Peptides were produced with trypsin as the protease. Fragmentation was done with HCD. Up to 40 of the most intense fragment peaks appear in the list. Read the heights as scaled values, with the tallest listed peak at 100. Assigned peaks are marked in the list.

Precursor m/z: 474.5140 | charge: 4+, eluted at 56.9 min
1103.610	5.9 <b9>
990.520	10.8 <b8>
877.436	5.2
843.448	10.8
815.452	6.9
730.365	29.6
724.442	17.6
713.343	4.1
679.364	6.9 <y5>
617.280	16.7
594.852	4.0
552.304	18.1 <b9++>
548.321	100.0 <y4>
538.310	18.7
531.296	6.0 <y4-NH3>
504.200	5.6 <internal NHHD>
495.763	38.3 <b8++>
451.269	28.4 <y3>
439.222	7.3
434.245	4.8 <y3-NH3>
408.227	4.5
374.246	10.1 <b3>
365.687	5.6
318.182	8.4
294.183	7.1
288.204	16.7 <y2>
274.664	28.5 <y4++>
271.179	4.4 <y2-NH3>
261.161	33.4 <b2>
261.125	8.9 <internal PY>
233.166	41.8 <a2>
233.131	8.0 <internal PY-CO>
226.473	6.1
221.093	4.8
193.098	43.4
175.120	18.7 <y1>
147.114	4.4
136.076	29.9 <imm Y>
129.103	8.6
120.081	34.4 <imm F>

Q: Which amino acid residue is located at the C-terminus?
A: R, that is, arginine.

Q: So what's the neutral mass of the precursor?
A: The neutral mass is 1894.027 Da, from (m/z − 1.00728) × 4.

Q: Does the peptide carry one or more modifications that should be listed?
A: No, there is none to report.

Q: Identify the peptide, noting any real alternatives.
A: LFILNHHDILMPYLR
Match probability: 0.99

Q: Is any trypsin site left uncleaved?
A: No missed cleavages.